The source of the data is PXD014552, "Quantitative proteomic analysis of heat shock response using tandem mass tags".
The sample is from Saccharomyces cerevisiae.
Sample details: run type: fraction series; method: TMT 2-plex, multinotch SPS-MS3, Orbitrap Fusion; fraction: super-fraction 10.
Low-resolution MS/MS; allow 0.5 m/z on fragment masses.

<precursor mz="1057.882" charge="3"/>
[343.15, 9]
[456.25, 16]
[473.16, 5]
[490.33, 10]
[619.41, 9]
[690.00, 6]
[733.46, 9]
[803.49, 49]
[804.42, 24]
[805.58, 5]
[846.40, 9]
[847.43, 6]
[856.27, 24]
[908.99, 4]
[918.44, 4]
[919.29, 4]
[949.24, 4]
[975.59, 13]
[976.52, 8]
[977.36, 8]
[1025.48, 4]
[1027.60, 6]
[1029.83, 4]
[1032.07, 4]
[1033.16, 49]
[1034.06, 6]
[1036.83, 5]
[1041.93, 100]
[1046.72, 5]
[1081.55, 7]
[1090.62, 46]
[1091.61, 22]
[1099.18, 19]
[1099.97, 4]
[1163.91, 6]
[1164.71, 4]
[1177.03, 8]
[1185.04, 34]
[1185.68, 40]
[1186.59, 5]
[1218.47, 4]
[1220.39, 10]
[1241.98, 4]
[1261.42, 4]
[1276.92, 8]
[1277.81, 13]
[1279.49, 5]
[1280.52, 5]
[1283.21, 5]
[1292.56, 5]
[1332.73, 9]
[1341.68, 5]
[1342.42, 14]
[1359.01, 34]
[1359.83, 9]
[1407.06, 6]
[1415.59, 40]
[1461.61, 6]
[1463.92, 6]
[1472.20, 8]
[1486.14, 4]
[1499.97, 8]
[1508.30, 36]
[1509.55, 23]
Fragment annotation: 343.15 [b1+], 456.25 [b2+], 490.33 [y4+], 619.41 [b3+], 733.46 [b4+], 803.49 [y7+], 804.42 [y7+ iso1], 856.27 [y14++], 918.44 [y8+], 949.24 [y16++], 975.59 [b6+], 976.52 [b6+ iso1], 977.36 [y17++], 1041.93 [y18++], 1081.55 [y9+], 1090.62 [b7+], 1091.61 [b7+ iso1], 1099.18 [y19++], 1185.04 [b18++], 1220.39 [y21++], 1276.92 [y22++], 1283.21 [b20-H2O++], 1341.68 [b21++], 1359.01 [y23++], 1415.59 [y24++], 1461.61 [b11+], 1463.92 [b23++]
Peptide: (tmt)-LIYNLEDQGGELC(cam)SLRYDLTVPFAR (confidence 99%)
Elemental formula: C139[13C]4H224N35[15N]O43S
Matched intensity: 61%
Cleavages seen: 14 of 24
Organism: Saccharomyces cerevisiae
Stretches of unproven order: L5-E6, G10-E11, L12-R16, L19-V21, P22-F23, A24-R25